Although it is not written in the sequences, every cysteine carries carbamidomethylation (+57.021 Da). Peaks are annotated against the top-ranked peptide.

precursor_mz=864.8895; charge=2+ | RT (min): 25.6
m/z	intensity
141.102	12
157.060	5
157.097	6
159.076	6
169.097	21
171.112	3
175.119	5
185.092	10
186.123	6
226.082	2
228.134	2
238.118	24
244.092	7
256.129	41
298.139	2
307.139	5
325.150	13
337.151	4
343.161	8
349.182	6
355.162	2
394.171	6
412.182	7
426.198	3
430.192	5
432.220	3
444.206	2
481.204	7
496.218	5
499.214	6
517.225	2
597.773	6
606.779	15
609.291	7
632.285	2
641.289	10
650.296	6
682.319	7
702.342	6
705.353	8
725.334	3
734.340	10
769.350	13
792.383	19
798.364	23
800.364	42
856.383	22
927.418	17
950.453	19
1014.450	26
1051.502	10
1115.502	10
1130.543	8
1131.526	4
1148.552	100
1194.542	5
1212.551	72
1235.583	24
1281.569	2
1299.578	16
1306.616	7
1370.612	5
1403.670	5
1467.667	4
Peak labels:
ion	m/z
b2-H2O	157.06
y1	175.12
int(SPA-H2O)	238.12
b3-H2O	244.09
int(SPA)	256.13
int(SSPA)	343.16
y3	349.18
b5-H2O	412.18
b5	430.19
y4-CH4SO	432.22
int(PTSAS)	444.21
y4	496.22
b6-H2O	499.21
b6	517.23
y12-H2O++	597.77
y12++	606.78
y13-H2O++	641.29
y13++	650.30
y6	682.32
y15-CH4SO++	702.34
y7-CH4SO	705.35
y15-H2O++	725.33
y15++	734.34
y7	769.35
y8-CH4SO	792.38
y8	856.38
y9	927.42
y10-CH4SO	950.45
y10	1014.45
y11-CH4SO	1051.50
y11	1115.50
y12-CH4SO	1148.55
y12-H2O	1194.54
y12	1212.55
y13-CH4SO	1235.58
y13-H2O	1281.57
y13	1299.58
y14-CH4SO	1306.62
y14	1370.61
y15-CH4SO	1403.67
y15	1467.67
Sequence: SSSPASPTSASSSVM(ox)SSR
Posterior probability: 0.99
Chemical formula: C66H113N21O31S | Mass error: +0.7 ppm | Share of listed intensity explained: 74% | Cleavages seen: 13 of 17 | Precursor neutral mass: 1727.764 Da | Stretches of unproven order: S13-V14

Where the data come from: Digestion of the proteins employed trypsin. Data acquired on Orbitrap Fusion.